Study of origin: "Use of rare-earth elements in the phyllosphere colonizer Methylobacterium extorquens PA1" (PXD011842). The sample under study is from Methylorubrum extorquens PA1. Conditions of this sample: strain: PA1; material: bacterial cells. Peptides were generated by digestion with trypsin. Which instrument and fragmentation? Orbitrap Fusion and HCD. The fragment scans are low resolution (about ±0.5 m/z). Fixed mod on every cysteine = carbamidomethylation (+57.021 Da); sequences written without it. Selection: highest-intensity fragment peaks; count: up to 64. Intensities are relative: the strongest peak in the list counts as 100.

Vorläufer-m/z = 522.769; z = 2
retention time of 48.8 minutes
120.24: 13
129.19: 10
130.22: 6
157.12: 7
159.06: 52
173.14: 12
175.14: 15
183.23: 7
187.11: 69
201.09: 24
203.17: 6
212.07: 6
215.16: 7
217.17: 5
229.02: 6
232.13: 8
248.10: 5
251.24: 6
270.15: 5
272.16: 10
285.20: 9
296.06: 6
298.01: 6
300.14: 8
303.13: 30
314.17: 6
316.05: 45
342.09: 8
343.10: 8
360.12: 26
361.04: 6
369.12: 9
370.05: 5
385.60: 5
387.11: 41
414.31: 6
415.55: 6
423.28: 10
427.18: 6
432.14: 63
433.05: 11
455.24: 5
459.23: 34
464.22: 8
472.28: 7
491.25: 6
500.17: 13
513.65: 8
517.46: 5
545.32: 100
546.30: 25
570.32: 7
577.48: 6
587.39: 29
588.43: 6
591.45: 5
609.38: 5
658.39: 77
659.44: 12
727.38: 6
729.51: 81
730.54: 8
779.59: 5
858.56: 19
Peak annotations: 175.14 y1 +R; 232.13 y2 +G; 303.13 y3 +A; 432.14 y4 +E; 545.32 y5 +I; 658.39 y6 +L; 729.51 y7 +A; 858.56 y8 +E; 187.11 b2 +DA; 316.05 b3 +E; 387.11 b4 +A; 500.17 b5 +L; 157.12 y1-18; 215.16 y2-17; 285.20 y3-18; 414.31 y4-18; 298.01 b3-18; 369.12 b4-18; 159.06 a2; 472.28 a5; 433.05 y4 isotope; 546.30 y5 isotope; 659.44 y6 isotope; 730.54 y7 isotope
Candidates:
- DAEALIEAGR	confident, 99%
Chemical formula: C43H73N13O17; Intensity explained: 67%; Backbone bonds with an ion: 8 of 9; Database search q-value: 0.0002